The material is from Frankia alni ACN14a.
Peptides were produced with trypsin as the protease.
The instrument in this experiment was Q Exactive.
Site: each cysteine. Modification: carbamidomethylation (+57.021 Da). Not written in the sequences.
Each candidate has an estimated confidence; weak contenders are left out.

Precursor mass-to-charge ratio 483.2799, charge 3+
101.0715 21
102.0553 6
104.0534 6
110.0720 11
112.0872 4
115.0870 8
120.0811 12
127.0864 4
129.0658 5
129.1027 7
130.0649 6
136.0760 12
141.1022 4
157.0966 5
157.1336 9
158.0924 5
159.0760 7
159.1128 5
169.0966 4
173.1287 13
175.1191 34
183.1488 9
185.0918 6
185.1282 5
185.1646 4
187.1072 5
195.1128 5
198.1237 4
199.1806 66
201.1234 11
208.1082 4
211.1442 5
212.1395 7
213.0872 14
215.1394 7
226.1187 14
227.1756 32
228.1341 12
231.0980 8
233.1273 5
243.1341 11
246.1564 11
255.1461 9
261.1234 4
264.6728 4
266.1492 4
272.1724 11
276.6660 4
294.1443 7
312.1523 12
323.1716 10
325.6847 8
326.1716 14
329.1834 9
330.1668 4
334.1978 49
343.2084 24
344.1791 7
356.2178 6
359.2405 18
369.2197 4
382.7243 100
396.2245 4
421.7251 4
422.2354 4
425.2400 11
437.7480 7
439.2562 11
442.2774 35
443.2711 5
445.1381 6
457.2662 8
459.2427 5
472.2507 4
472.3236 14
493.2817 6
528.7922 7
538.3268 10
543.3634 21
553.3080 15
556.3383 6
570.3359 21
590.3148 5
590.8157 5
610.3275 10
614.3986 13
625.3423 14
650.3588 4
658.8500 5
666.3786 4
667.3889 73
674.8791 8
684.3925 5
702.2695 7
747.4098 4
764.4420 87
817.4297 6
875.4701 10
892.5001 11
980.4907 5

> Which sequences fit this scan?
ILETVQPPQVAPR 0.99

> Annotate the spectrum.
y7++ 382.7243; y7 764.4420; y6 667.3889; a2 199.1806; y6++ 334.1978; y4 442.2774; y1 175.1191; b2 227.1756; y3 343.2084; y5 570.3359; immonium Q 101.0715; y5-NH3 553.3080; int(LET-H2O) 326.1716; int(ET-H2O) 213.0872; int(QP) 226.1187; int(TV-CO) 173.1287; int(VQ) 228.1341; y2 272.1724; int(LE) 243.1341; int(TV) 201.1234; y8 892.5001; b4-H2O 439.2562; int(QPP) 323.1716; b5-H2O 538.3268; y8-NH3 875.4701; int(TVQ) 329.1834; y2-NH3 255.1461; b4 457.2662; int(ET) 231.0980; y6-NH3++ 325.6847; int(LE-CO) 215.1394; int(LET) 344.1791; immonium E 102.0553; b5 556.3383; b3 356.2178; int(PP) 195.1128; b6 684.3925; y1-NH3 158.0924; b6-H2O 666.3786; int(AP) 169.0966; int(ETV) 330.1668; y6-NH3 650.3588; int(QP-CO) 198.1237; immonium R-NH3 112.0872; int(PQVA) 396.2245; int(AP-CO) 141.1022; y7-NH3 747.4098

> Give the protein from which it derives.
Probable transcriptional regulatory protein (FRAAL2159, Q0RNS8), residues 324 to 336.

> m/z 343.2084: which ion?
Peak m/z 343.2084 -> y3: the last 3 residues (APR), charge 1+.